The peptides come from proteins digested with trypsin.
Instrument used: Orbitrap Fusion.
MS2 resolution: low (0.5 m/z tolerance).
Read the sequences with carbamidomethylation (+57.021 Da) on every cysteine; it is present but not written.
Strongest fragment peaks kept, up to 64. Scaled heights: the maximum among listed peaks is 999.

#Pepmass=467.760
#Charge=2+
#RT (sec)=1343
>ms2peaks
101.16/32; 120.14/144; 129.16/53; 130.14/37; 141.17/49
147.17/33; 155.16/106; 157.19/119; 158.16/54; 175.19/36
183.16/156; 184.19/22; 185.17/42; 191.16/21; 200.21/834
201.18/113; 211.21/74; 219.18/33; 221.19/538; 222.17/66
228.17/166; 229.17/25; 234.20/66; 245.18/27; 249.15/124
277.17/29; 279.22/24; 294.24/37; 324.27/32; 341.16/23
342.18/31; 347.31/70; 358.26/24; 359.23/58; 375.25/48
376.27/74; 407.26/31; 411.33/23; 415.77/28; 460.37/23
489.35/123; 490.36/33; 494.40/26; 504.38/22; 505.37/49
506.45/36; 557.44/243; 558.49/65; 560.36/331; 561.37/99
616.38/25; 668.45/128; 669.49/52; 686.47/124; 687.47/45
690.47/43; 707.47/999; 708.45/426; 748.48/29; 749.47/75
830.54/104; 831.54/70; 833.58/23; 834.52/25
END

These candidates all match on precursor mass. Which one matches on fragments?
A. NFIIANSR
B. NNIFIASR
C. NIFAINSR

Pick C, NIFAINSR.

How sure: 0.99
Ion assignments: [(120.14, "Imm-F"), (157.19, "y1-H2O+"), (175.19, "y1+"), (200.21, "a2+"), (211.21, "b2-NH3+"), (228.17, "b2+"), (347.31, "a3+"), (359.23, "y3-NH3+"), (375.25, "b3+"), (376.27, "y3+"), (489.35, "y4+"), (490.36, "y4+ isotope"), (560.36, "y5+"), (561.37, "y5+ isotope"), (690.47, "y6-NH3+"), (707.47, "y6+"), (708.45, "y6+ isotope")]